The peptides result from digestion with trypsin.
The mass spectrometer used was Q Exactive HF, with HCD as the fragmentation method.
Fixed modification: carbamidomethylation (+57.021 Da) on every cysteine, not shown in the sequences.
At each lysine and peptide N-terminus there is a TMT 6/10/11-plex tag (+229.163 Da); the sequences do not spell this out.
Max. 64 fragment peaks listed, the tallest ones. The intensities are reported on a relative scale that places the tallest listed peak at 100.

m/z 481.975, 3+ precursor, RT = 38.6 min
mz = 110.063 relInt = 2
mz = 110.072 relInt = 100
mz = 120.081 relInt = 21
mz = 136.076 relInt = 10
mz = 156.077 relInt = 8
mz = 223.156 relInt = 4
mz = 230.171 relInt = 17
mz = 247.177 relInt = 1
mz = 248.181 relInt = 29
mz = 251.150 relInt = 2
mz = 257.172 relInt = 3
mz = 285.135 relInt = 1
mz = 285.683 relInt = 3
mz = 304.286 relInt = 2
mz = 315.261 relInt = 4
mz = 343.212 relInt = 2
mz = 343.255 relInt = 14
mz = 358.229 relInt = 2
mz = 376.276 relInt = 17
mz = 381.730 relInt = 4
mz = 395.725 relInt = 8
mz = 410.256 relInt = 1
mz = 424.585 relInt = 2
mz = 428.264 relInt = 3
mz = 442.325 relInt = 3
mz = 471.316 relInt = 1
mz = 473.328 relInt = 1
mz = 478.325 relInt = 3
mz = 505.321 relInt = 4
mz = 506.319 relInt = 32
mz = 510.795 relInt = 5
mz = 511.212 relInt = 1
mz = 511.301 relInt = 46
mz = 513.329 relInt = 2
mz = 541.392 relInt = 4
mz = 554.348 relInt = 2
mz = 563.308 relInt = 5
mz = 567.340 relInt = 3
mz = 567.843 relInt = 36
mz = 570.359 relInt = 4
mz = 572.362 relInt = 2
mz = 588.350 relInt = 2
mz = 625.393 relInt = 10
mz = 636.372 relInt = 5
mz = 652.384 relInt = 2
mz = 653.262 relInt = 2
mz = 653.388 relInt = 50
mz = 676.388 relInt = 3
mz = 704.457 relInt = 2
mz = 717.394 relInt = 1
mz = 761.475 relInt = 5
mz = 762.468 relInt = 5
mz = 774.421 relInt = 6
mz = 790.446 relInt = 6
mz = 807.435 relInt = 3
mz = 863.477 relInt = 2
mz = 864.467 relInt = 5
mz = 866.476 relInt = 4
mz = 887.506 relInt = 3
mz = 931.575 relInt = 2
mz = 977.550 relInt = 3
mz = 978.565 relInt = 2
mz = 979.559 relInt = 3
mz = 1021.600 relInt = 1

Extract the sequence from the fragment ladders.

The 3+ precursor ion, m/z 481.975, has neutral mass 1442.903 Da.

y ions read from the C-terminal end; the starting point is water plus a proton (19.018):
y1 376.276: +357.258 = K(+229.16)
y2 513.329: +137.053 = H
y3 570.359: +57.030 = G
The gap from the last y ion to the whole peptide (MH+) is 873.55, which corresponds to a stretch that the mass alone does not identify

From a start of one proton (1.007), the b ions read from the N-terminal end:
b2 442.325: +441.318 = a gap that may be L/I + V, after taking off the terminal +229.16 (this step gives no order)
b3 541.392: +99.067 = V
b4 704.457: +163.065 = Y
b5 761.475: +57.018 = G
b7 931.575: +170.100 = a gap that may be A + V, or G + L/I (this step gives no order)
The gap from the last b ion to the whole peptide (MH+, less water) is 494.32, which corresponds to a gap that may be H + K(+229.16) (this step gives no order)

From b 761.475, y 570.359 and the neutral mass: 113.08 = L/I

That gives {441.318}VYGLGHK; these steps do not settle the rest. L = Leu or Ile.

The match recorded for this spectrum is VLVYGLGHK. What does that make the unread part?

(tmt)-VL accounts for the 441.318 gap (calc. 441.315).
Whole peptide: calculated 1442.902 Da, measured 1442.903.

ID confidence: 95%
Explained peaks:
ion	m/z
imm H	110.072
imm Y	136.076
whole tag	230.171
y2^2+	257.172
y3^2+	285.683
y1	376.276
b2	442.325
y2	513.329
b3	541.392
y3	570.359
b4	704.457
b5	761.475
b7	931.575